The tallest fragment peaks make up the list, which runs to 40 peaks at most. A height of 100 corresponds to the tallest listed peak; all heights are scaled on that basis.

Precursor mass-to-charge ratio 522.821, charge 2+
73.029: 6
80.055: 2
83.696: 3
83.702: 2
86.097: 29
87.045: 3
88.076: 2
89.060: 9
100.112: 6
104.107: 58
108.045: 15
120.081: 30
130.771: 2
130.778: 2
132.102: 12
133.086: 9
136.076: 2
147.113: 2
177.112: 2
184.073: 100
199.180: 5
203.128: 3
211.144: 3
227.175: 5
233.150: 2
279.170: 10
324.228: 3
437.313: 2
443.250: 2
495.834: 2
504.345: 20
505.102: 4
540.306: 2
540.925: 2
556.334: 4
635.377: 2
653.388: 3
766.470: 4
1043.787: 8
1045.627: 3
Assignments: 86.097: immonium L/I, 120.081: immonium F, 132.102: y1, 199.180: a2, 227.175: b2, 279.170: y2, 443.250: internal LLDT, 556.334: b5, 635.377: b6-H2O, 653.388: b6, 766.470: b7
Candidate: ILLDTPLFL 0.95
Mods: none; Bonds covered: 5 of 8; Precursor neutral mass: 1043.627 Da; Order not fixed by the main ion series: L3-T5

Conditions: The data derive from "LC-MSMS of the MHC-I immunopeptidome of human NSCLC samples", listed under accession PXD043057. The biological material was derived from Homo sapiens. Experimental condition: material: lung tumor tissue; clinical group: non-small cell lung carcinoma; extract: MHC class I immunoprecipitation (W6/32), eluted peptides. Which protease was used? None; the peptides were measured undigested. Which instrument? orbitrap.